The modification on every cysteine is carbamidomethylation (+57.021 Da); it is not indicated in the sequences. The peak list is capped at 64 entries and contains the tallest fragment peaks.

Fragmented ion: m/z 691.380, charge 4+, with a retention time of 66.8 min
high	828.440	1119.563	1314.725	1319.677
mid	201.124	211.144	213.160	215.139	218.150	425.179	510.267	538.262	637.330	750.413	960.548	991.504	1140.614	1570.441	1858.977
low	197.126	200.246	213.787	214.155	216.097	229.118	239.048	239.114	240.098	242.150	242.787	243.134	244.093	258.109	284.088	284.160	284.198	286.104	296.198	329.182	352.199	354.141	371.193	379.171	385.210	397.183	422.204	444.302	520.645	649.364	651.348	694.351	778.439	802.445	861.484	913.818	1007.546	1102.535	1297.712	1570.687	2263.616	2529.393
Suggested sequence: VLADTHIPILEQLSIQYPRPMEAK
Probability correct: 0.90
Matched intensity: 52%
Backbone bonds with an ion: 10 of 23
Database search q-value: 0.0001
Observed mass: 2761.491 Da
Residues whose order the peaks leave open: V1-L2, D4-H6, P8-I9, L10-L13, S14-I15, P18-E22, A23-K24
Matched peaks:
201.124  y2-NH3
211.144  int. IP
213.160  b2
214.155  int. QL-CO
215.139  int. LE-CO
218.150  y2
239.114  int. TH
240.098  int. EQ-H2O
242.150  int. QL
243.134  int. LE
258.109  int. EQ
284.198  b3
329.182  y3-H2O
352.199  int. THI
354.141  int. DTH
371.193  int. LEQ
425.179  int. ADTH
637.330  b6
750.413  b7
828.440  y7
960.548  b9
991.504  y8
1007.546  b18-H2O 2+
1102.535  y9-NH3
1119.563  y9
1319.677  y11

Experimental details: Sample: Schistosoma mansoni. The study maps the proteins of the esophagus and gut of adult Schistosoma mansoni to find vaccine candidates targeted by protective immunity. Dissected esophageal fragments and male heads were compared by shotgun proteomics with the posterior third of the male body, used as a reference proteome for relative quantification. Sample conditions: material: esophageal fragment; time: adult, 45 days after mouse infection. Digestion of the proteins employed trypsin.